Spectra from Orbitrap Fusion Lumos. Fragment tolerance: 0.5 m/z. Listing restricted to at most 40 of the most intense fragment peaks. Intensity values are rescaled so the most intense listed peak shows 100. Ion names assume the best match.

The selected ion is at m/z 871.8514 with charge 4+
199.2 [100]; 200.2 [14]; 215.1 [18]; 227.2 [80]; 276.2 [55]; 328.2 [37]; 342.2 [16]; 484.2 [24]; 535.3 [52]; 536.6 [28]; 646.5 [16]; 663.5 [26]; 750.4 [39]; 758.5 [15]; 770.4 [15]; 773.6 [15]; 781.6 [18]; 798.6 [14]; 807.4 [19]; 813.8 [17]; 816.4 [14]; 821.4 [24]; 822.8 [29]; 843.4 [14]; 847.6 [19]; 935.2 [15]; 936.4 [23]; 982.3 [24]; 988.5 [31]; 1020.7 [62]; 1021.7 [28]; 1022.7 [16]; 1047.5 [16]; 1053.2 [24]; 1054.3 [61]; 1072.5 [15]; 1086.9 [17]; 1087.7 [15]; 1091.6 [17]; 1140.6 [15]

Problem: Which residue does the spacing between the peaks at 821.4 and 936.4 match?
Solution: Between the peaks lies a gap of 115.0, matching aspartate (D), for which the residue mass is 115.0.

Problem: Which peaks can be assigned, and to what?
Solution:
m/z 199.2: a2
m/z 227.2: b2
m/z 276.2: y2
m/z 328.2: b3
m/z 535.3: y5
m/z 663.5: y6
m/z 750.4: y7
m/z 758.5: b18+++
m/z 798.6: b14-H3PO4++
m/z 807.4: y14-H2O++ or b19+++
m/z 816.4: y14++ or y20+++
m/z 821.4: y8
m/z 936.4: y9
m/z 1020.7: y25+++ or y26-H3PO4+++
m/z 1047.5: y10-H2O
m/z 1053.2: y26+++
m/z 1054.3: y27-H3PO4+++
m/z 1086.9: y27+++
m/z 1091.6: y19-H3PO4++
m/z 1140.6: y19++

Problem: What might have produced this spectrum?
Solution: LLTPDEIKQS[Phospho]PDEFC[Carbamidomethyl]HS[Phospho]DFEDASQGSDTR
Assignment confidence: 90%
Alternative assignments: -

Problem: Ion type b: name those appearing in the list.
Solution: b2, b3 and b18.